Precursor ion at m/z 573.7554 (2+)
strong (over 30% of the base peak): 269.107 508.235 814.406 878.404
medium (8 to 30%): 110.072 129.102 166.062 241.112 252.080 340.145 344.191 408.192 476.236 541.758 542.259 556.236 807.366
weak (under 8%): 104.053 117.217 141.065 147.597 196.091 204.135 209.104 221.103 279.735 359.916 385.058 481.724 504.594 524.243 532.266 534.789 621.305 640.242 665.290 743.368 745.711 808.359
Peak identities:
* 204.135 = y2
* 408.192 = y4
* 621.305 = y6
* 807.366 = y8
* 878.404 = y9
* 508.235 = y10^2+
* 269.107 = b2
* 340.145 = b3
* 129.102 = y1-H2O
* 344.191 = y4-CH4SO
* 743.368 = y8-CH4SO
* 814.406 = y9-CH4SO
* 476.236 = y10-CH4SO^2+
* 241.112 = a2
* 541.758 = prec-CH4SO^2+
* 209.104 = int. HA
* 104.053 = immonium M
* 110.072 = immonium H
* 542.259 = prec-CH4SO^2+ isotope
Candidate: MHAGENVGM(ox)GK [high]
Modifications: oxidation on M9 | Matched intensity: 76% | Bonds covered: 6 of 10 | Observed mass: 1145.496 Da | Residues whose order the peaks leave open: G4-E5, N6-V7, G8-M9, G10-K11

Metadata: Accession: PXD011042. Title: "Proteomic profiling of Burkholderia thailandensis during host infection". The study covers Homo sapiens and Burkholderia thailandensis. Experimental condition: extract: total lysate (input); fraction: gel band 10. Proteins were subjected to digestion with trypsin. Acquired on Q Exactive.